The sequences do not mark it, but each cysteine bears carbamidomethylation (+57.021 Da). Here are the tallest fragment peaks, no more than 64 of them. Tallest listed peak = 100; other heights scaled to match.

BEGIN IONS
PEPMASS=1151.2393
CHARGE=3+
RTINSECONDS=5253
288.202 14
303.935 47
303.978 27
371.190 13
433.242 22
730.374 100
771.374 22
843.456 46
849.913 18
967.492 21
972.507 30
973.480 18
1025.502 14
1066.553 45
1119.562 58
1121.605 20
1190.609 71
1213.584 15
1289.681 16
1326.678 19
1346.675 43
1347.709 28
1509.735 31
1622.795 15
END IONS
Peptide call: SAIRDNNPVVM[Oxidation]LENELMYGVAFELPAEAQSK
P(correct): 0.99
Close rivals: -
Modified residues: oxidation on M11; Mass error: +4.7 ppm; Share of listed intensity explained: 76%; Cleavages seen: 15 of 30; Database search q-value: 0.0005; Precursor neutral mass: 3450.696 Da
Peak assignments:
ion	m/z
y4	433.242
y7	730.374
b7	771.374
y8	843.456
b15++	849.913
b9	967.492
y9	972.507
b10	1066.553
y10	1119.562
y11	1190.609
b11	1213.584
y12	1289.681
b12	1326.678
y13	1346.675
y14	1509.735
y15-H2O	1622.795

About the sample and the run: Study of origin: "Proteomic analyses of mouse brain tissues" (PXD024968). Sampled organism(s): Mus musculus. Cleavage enzyme: trypsin. The peptide ions were fragmented by HCD; the mass spectrometer was Q Exactive HF.